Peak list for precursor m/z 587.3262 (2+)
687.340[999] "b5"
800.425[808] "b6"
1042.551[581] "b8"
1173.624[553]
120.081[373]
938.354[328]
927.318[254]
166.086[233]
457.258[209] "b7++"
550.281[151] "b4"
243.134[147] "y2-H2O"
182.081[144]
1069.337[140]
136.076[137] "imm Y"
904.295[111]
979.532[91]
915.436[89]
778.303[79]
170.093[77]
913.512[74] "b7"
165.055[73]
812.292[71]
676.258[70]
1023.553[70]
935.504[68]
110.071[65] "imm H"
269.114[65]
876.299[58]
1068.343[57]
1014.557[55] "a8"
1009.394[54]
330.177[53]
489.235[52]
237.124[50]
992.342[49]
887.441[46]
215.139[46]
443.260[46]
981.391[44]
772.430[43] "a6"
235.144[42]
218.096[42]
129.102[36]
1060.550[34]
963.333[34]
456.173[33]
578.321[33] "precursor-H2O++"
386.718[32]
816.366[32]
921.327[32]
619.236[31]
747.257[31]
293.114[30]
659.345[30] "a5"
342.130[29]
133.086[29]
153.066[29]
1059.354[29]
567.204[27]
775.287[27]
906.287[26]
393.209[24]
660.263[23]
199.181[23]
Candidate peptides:
* RYMVHLLEL, probability 95%
Modified residues: none
Molecular formula: C54H88N14O13S
Calculated mass: 1172.6376 Da
Precursor error: +0.2 ppm
Observed mass: 1172.638 Da
Likely also present: YPDENGFDAF, charge 2, m/z 587.74; its peaks: y1 166.086, y2 237.124, b5 619.236, b6 676.258, b8 938.354, b9 1009.394

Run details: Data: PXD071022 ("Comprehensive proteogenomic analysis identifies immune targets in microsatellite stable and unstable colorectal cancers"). Sample source (organism): Homo sapiens. Conditions of this sample: material: primary tumor tissue (large intestine); clinical group: colorectal adenocarcinoma; extract: HLA class I peptides (W6/32 immunoprecipitation). The peptides were analyzed without enzymatic digestion. Instrument | Orbitrap Ascend.